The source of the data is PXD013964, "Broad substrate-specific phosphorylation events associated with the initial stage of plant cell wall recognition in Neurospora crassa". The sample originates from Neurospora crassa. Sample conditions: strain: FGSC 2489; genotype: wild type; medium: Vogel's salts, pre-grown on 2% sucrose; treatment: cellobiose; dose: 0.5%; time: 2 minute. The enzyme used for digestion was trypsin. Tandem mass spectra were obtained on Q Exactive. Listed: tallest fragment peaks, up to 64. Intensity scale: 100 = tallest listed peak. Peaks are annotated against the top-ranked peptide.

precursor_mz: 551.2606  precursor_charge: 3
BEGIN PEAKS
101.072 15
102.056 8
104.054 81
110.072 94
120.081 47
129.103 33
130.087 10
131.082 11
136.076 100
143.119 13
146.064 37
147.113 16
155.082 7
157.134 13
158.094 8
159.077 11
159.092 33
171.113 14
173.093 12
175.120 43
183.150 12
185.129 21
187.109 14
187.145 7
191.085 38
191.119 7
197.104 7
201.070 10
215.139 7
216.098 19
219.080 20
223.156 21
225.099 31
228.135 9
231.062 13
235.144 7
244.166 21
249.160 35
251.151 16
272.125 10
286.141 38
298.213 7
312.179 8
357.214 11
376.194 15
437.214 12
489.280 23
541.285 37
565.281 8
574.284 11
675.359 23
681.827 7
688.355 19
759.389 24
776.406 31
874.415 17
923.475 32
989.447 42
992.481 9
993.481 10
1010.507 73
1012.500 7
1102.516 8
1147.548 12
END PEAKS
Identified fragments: y1 (175.120), y3 (376.194), y4 (489.280), y5 (675.359), y6 (776.406), y7 (923.475), y8 (1010.507), y9^2 (574.284), y12^2 (681.827), b2 (219.080), y1-NH3 (158.094), y8-NH3 (993.481), y9-H2O^2 (565.281), b2-H2O (201.070), a2 (191.085), internal-SA-CO (131.082), internal-SA (159.077), internal-SH-CO (197.104), internal-SAG (216.098), internal-SH (225.099), internal-LN (228.135), imm. M (104.054), imm. H (110.072), imm. F (120.081), imm. W (159.092)
Best hit: MSAGASHSFTWLNSR
Confidence: confident, 99%
Elemental formula: C71H106N22O22S
Calculated monoisotopic mass: 1650.7573 Da
Explained intensity: 49%
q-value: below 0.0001
From protein: MOB-2A (mob-2a, V5IQ02)
Protein positions: 159-173
Organism: Neurospora crassa